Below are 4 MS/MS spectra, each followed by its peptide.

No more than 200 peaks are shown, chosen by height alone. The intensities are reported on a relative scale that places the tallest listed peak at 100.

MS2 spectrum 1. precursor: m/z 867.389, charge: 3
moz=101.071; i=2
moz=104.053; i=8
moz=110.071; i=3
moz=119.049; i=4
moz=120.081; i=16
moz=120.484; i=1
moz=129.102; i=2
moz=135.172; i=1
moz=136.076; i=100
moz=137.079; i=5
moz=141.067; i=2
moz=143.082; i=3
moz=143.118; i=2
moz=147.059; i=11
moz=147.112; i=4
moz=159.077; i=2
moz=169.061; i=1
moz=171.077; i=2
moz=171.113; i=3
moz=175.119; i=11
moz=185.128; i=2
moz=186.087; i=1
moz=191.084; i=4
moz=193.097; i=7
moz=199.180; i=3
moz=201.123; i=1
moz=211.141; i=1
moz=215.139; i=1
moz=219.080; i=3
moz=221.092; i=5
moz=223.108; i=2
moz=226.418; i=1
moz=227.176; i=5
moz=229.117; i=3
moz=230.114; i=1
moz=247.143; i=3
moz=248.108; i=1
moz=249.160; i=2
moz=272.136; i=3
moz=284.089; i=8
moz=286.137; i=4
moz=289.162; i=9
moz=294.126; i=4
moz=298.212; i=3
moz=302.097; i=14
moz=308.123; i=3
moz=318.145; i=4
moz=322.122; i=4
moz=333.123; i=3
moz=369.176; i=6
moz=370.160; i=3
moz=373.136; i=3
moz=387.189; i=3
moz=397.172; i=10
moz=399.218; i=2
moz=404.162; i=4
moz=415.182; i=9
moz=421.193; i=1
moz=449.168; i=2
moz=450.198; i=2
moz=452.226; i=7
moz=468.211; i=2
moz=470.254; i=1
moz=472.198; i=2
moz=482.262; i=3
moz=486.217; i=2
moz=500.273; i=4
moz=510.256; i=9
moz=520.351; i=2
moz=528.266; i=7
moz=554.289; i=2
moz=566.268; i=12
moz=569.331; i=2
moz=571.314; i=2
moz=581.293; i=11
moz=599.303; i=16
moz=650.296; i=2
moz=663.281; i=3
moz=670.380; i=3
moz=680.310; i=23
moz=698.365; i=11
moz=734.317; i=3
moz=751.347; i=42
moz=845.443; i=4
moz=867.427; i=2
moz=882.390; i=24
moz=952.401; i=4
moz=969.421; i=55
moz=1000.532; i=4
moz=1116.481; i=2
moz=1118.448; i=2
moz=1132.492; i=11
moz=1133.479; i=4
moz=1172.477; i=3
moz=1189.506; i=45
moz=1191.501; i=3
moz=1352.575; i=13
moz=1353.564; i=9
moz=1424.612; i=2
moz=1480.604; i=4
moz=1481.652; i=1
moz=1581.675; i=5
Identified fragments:
104.053 → immonium M
120.081 → immonium F
136.076 → immonium Y
137.079 → immonium Y iso1
143.118 → internal AV-28
159.077 → a2
169.061 → b2-18
171.113 → internal AV
175.119 → y1
185.128 → internal LA
186.087 → internal AN
191.084 → internal SM-28
193.097 → internal YG-28
199.180 → internal LL-28
201.123 → internal DL-28
219.080 → internal SM
221.092 → internal YG
227.176 → internal LL
229.117 → internal DL
230.114 → internal TGA
247.143 → internal VF
272.136 → y2-17
284.089 → b3-18
286.137 → internal GDL
289.162 → y2
294.126 → internal FC[+71.0371]-28
298.212 → internal LLA
302.097 → b3
308.123 → internal GYS
322.122 → internal FC[+71.0371]
333.123 → internal C[+71.0371]TG
387.189 → a4
397.172 → b4-18
404.162 → internal C[+71.0371]TGA
415.182 → b4
421.193 → internal VFC[+71.0371]
452.226 → y3
500.273 → a5
510.256 → b5-18
528.266 → b5
566.268 → y4
581.293 → b6-18
599.303 → b6
663.281 → y5-17
670.380 → a7
680.310 → y5
698.365 → b7
734.317 → y6-17
751.347 → y6
845.443 → b8
882.390 → y7
952.401 → y8-17
969.421 → y8
1132.492 → y9
1172.477 → y10-17
1189.506 → y10
1352.575 → y11
1581.675 → y14
Match: EGDLLAVFC[+71.0371]TGAYGYSMANNYNR - 0.90
From protein: Diaminopimelate decarboxylase (lysA, P23630)
Observed mass: 2599.145 Da

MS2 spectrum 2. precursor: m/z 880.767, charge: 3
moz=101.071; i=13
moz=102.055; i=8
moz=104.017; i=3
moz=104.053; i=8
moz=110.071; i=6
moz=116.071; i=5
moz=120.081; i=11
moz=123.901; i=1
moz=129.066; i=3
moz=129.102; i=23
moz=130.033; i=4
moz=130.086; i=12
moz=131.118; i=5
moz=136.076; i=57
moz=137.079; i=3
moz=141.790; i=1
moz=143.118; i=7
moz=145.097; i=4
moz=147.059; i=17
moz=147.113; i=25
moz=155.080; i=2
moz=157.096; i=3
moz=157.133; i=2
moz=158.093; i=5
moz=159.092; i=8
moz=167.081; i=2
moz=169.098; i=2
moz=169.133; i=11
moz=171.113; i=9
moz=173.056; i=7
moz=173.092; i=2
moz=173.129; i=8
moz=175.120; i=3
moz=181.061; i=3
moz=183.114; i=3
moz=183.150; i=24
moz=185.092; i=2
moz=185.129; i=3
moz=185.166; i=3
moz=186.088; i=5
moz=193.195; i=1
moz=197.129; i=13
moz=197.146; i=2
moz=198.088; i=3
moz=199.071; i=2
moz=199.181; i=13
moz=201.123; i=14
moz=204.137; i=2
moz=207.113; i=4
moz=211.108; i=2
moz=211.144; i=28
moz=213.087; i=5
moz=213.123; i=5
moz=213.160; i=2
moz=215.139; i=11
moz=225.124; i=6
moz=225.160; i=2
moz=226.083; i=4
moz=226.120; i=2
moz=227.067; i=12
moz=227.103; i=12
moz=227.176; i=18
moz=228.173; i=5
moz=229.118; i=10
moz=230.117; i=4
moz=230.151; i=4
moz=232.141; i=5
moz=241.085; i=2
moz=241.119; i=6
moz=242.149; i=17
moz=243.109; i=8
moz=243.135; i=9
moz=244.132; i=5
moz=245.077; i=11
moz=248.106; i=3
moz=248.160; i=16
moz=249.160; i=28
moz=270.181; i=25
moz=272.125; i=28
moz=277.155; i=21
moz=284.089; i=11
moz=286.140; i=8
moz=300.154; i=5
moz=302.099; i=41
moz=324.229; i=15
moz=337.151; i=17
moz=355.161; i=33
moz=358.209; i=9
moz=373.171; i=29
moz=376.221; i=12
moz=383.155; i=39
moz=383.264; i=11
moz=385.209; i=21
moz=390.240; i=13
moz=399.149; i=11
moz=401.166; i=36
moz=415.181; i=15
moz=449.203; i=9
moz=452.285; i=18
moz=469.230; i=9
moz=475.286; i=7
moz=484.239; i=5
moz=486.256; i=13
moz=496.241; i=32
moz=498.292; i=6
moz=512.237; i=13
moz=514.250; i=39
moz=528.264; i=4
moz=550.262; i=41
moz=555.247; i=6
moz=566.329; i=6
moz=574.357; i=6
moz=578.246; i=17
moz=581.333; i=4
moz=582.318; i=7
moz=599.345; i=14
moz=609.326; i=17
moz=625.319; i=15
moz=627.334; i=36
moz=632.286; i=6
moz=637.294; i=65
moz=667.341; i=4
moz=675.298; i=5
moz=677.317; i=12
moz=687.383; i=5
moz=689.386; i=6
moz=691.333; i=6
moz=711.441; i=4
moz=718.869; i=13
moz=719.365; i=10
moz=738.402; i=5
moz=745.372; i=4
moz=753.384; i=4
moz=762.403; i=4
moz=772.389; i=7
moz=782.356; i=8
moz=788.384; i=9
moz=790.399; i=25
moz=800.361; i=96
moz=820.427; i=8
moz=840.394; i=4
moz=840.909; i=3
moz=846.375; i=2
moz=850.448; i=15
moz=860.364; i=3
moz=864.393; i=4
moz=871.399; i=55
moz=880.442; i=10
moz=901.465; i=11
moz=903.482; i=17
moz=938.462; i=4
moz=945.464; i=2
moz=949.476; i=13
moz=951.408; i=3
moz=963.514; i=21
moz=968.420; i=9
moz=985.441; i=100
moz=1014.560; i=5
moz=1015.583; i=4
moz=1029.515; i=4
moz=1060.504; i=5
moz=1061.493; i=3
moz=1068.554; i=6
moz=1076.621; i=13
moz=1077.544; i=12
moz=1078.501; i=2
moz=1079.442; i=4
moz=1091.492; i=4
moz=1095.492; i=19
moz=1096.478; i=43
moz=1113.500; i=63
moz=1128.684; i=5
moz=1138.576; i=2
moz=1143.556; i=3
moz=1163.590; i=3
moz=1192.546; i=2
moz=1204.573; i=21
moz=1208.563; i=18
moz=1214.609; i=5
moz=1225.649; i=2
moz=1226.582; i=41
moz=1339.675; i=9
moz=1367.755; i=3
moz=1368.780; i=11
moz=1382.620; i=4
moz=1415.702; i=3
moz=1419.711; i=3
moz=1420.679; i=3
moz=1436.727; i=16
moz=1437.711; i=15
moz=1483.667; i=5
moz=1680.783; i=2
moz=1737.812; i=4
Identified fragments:
101.071 → immonium Q
102.055 → a1
116.071 → y2-17^2
129.102 → y1-18
130.086 → y1-17
136.076 → immonium Y
137.079 → immonium Y iso1
143.118 → internal IG-28
147.113 → y1
157.096 → internal GV
158.093 → internal NA-28
171.113 → internal IG
173.056 → internal DG
183.150 → internal PL-28
185.166 → internal VL-28
186.088 → internal NA
199.181 → internal LI-28
211.144 → internal PL
213.160 → internal VL
227.067 → b2-18
227.103 → internal EP
227.176 → internal LI
230.151 → y2-18
242.149 → internal LQ
243.109 → internal QN
245.077 → b2
248.160 → y2
249.160 → internal IY-28
270.181 → internal GVL
272.125 → internal DGV
277.155 → internal IY
284.089 → b3-18
286.140 → internal IGD
302.099 → b3
324.229 → internal PLL
358.209 → y3-18
373.171 → a4
376.221 → y3
383.155 → b4-18
383.264 → internal GVLI
385.209 → internal DGVL
390.240 → internal LIY
399.149 → internal GDEP
401.166 → b4
415.181 → internal IGDE
449.203 → internal YIGD
452.285 → internal PLLQ
486.256 → a5
496.241 → b5-18
514.250 → b5
550.262 → y4
566.329 → internal PLLQN
609.326 → b6-18
627.334 → b6
637.294 → y5
718.869 → y12^2
719.365 → y12^2 iso1
762.403 → a7
772.389 → b7-18
782.356 → y6-18
790.399 → b7
800.361 → y6
871.399 → y7
903.482 → b8
968.420 → y8-17
985.441 → y8
1095.492 → y9-18
1096.478 → y9-17
1113.500 → y9
1204.573 → b11
1208.563 → y10-18
1226.582 → y10
1339.675 → y11
1436.727 → y12
1680.783 → y14
1737.812 → y15
Match: EDGVLIYIGDEPLLQNAYSC[+71.0371]QTK - 0.90
From protein: UDP-N-acetylmuramoyl-tripeptide--D-alanyl-D-alanine ligase (murF, P96613)
Observed mass: 2639.279 Da

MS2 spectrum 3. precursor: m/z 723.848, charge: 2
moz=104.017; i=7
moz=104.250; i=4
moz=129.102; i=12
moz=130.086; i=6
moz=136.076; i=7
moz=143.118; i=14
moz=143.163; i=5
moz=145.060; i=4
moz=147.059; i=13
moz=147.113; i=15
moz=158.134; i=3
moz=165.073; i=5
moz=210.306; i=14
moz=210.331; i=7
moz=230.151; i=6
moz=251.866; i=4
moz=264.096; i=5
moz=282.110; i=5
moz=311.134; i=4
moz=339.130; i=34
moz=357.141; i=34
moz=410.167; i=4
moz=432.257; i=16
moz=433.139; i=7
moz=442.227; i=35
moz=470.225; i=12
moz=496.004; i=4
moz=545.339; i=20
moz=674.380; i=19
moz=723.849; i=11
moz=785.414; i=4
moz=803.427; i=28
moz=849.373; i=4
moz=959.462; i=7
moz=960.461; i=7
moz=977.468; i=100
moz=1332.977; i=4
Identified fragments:
129.102 → y1-18
130.086 → y1-17
145.060 → internal SG
147.113 → y1
282.110 → b3-18
339.130 → b4-18
357.141 → b4
432.257 → y3
433.139 → internal C[+71.0371]EE
442.227 → a5
470.225 → b5
545.339 → y4
674.380 → y5
723.849 → precursor^2
785.414 → y6-18
803.427 → y6
959.462 → y7-18
960.461 → y7-18 iso1
977.468 → y7
Match: [-17.0265]-QTSGIC[+71.0371]EELREK - 0.90
From protein: Glycerol kinase (glpK, P18157)
Observed mass: 1445.681 Da

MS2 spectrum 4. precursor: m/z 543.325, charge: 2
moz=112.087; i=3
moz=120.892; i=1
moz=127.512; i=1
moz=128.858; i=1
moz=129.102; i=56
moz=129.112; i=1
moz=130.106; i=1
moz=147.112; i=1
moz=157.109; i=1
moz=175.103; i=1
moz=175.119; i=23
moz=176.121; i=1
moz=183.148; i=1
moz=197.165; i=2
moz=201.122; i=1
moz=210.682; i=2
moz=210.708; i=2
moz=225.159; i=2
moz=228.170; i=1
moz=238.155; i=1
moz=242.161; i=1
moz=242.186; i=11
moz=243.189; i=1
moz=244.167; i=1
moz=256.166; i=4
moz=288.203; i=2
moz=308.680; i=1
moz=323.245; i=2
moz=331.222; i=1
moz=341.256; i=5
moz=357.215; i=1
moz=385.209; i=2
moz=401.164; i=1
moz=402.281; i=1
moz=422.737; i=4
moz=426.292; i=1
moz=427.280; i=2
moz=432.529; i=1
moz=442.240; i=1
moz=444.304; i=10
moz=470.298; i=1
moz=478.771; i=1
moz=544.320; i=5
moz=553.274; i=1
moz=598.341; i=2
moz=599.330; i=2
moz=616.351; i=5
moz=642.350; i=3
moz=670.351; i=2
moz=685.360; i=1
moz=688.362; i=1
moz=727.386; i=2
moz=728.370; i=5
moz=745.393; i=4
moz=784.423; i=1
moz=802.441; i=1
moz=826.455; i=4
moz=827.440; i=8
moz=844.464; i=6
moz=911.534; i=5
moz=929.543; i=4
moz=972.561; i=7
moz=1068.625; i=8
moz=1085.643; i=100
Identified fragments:
112.087 → immonium R-17
129.112 → immonium R
157.109 → y1-18
175.119 → y1
176.121 → y1 iso1
225.159 → b2-17
242.186 → b2
243.189 → b2 iso1
308.680 → y5^2
323.245 → b3-18
331.222 → y2
341.256 → b3
357.215 → internal KVE
401.164 → internal VEGD
422.737 → y7^2
426.292 → y3-18
427.280 → y3-17
442.240 → internal GDLR
444.304 → y3
470.298 → b4
598.341 → y5-18
599.330 → y5-17
616.351 → y5
642.350 → b6
727.386 → y6-18
728.370 → y6-17
745.393 → y6
826.455 → y7-18
827.440 → y7-17
844.464 → y7
911.534 → b8
972.561 → y8
1085.643 → precursor
Match: LKVEGDLRR - 0.99
Calculated monoisotopic mass: 1084.6353 Da
Share of listed intensity explained: 69%
From protein: Small ribosomal subunit protein uS13 (rpsM, P20282)
Observed mass: 1084.635 Da
Residues the ladder does not order: G5-D6

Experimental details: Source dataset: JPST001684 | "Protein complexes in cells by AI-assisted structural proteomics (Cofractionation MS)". Sampled organism(s): Bacillus subtilis subsp. subtilis str. 168. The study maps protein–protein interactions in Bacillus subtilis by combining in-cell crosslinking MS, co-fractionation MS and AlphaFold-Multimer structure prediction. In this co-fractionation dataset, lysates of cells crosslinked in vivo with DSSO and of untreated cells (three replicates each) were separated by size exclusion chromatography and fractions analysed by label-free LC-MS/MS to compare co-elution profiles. Cleaved with trypsin. Instrument for these spectra: Q Exactive.